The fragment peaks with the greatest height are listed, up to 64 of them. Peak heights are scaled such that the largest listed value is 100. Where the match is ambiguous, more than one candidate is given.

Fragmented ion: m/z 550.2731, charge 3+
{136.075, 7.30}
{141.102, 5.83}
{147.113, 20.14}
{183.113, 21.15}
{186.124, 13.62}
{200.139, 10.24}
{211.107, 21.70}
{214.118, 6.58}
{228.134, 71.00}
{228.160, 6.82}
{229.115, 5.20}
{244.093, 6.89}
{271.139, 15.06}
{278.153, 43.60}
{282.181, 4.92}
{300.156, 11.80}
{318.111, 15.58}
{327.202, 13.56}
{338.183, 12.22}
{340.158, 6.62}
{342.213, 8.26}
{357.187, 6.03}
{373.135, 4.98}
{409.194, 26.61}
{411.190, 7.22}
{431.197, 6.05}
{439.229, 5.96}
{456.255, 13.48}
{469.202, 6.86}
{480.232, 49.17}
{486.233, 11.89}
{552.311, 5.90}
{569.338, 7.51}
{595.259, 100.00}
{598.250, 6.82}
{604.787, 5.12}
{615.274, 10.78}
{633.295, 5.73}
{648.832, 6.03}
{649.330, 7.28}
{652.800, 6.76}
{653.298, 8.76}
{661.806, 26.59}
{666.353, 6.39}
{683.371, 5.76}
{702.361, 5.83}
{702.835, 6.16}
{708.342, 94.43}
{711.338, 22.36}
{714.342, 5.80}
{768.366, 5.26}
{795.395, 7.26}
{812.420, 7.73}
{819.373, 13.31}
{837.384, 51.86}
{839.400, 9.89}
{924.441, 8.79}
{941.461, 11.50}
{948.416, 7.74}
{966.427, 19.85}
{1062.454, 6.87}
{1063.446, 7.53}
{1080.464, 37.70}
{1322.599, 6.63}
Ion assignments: 147.113 = y1 +K, 278.153 = y2 +M, 409.194 = y3 +M, 480.232 = y4 +A, 595.259 = y5 +D, 708.342 = y6 +L, 837.384 = y7 +E, 966.427 = y8 +E, 1080.464 = y9 +N, 1322.599 = y10 +K[GG], 661.806 = y10++, 711.338 = y11++ +V, 768.366 = y12++ +N, 228.134 = b2 +LN, 327.202 = b3 +V, 569.338 = b4 +K[GG], 683.371 = b5 +N, 812.420 = b6 +E, 941.461 = b7 +E, 819.373 = y7-H2O, 948.416 = y8-H2O, 1062.454 = y9-H2O, 1063.446 = y9-NH3, 652.800 = y10-H2O++, 653.298 = y10-NH3++, 702.835 = y11-NH3++, 211.107 = b2-NH3, 552.311 = b4-NH3, 666.353 = b5-NH3, 795.395 = b6-NH3, 924.441 = b7-NH3, 200.139 = a2, 186.124 = NV-CO internal, 214.118 = NV internal, 244.093 = NE internal, 300.156 = LDA internal, 318.111 = DAM internal, 342.213 = VK[GG] internal, 357.187 = K[GG]N internal, 373.135 = NEE internal, 431.197 = LDAM internal, 456.255 = NVK[GG] internal, 486.233 = K[GG]NE internal, 615.274 = K[GG]NEE internal
Candidate: LNVK[GG]NEELDAMMK - 99%
Modifications: a diglycine remnant of ubiquitin on K4; Chemical formula: C68H117N19O24S2; Calculated monoisotopic mass: 1647.7960 Da; Error: +0.9 ppm; Explained intensity: 84%; Backbone bonds with an ion: 12 of 12; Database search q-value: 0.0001; Neutral mass: 1647.797 Da; Stretches of unproven order: none

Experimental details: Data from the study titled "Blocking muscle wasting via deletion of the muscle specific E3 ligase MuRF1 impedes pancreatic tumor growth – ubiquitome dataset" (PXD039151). The sample was prepared from Mus musculus. The sample: material: tibialis anterior muscle (pooled); extract: diGly (K-ε-GG) ubiquitin remnant peptide enrichment. Digest: trypsin. Instrument = Orbitrap Fusion Lumos; fragmentation = HCD.